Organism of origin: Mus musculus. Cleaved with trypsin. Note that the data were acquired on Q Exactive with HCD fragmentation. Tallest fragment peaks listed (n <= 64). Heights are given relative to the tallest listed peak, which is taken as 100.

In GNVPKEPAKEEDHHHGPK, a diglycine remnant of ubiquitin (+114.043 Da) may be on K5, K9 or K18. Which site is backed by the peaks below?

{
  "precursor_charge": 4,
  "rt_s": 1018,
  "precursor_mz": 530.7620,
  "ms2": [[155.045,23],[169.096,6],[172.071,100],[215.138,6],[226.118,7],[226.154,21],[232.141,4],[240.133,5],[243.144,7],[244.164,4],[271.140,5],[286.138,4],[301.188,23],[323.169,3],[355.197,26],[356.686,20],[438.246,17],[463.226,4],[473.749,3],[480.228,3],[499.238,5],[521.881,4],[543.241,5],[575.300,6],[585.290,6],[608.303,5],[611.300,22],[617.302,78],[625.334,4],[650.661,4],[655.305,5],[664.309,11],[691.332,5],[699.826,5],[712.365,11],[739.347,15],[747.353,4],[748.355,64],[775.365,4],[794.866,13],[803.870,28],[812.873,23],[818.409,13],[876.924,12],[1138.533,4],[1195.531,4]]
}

The modification is assigned to K9: GNVPKEPAK(gg)EEDHHHGPK. Evidence: y10++ at 664.309, y12++ at 748.355 and y13++ at 812.873. Fits K9. Does not fit K5. There is a fit between y3 at 301.188, y6++ at 356.686 and y4 at 438.246 and K9, and none between y3 at 301.188, y6++ at 356.686 and y4 at 438.246 and K18.

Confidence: confident
Peak identities:
155.05  b2-NH3
169.10  int PA
172.07  b2
226.15  y2-H2O
240.13  b5-NH3++
243.14  a3
244.16  y2
271.14  b3
301.19  y3
355.20  int PKE
356.69  y6++
438.25  y4
463.23  y15++++
499.24  y12+++
543.24  y9++
575.30  y5
608.30  b6-NH3
617.30  y15+++
625.33  b6
655.31  y10-H2O++
664.31  y10++
699.83  y11++
712.37  y6
739.35  y12-H2O++
748.36  y12++
803.87  y13-H2O++
812.87  y13++
876.92  y14++